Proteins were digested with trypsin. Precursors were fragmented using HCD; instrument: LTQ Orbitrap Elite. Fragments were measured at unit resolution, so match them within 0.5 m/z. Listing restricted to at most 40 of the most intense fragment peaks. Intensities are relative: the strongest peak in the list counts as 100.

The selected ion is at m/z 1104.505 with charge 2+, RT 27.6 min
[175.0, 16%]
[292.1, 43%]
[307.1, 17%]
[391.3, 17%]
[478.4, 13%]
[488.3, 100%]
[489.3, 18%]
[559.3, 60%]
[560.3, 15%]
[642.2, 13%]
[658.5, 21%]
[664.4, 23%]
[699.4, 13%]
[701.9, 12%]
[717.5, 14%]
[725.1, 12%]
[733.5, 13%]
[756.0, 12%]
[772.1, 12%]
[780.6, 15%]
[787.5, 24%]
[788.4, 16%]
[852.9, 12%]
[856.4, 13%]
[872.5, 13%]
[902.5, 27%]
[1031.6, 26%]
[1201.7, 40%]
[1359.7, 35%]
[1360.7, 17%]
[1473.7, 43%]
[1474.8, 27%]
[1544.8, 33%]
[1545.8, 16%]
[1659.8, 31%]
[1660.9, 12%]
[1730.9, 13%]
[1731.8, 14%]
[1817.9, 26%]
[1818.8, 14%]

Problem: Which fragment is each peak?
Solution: y1 at 175.0, y4 at 488.3, y5 at 559.3, y6 at 658.5, y7 at 787.5, y8 at 902.5, y9 at 1031.6, y11 at 1201.7, y13 at 1359.7, y14 at 1473.7, y15 at 1544.8, y16 at 1659.8, y17 at 1730.9, b3 at 292.1, b5 at 478.4, b7 at 664.4, b8-18 at 717.5, y3 or b4 at 391.3, y18 or b19 at 1817.9, y4 isotope at 489.3, y5 isotope at 560.3, y13 isotope at 1360.7, y14 isotope at 1474.8, y15 isotope at 1545.8, y16 isotope at 1660.9, y17 isotope at 1731.8

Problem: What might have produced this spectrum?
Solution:
- AGYVSADANGTVAEDEVAPSER 99%

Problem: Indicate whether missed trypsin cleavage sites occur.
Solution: Missed sites: 0.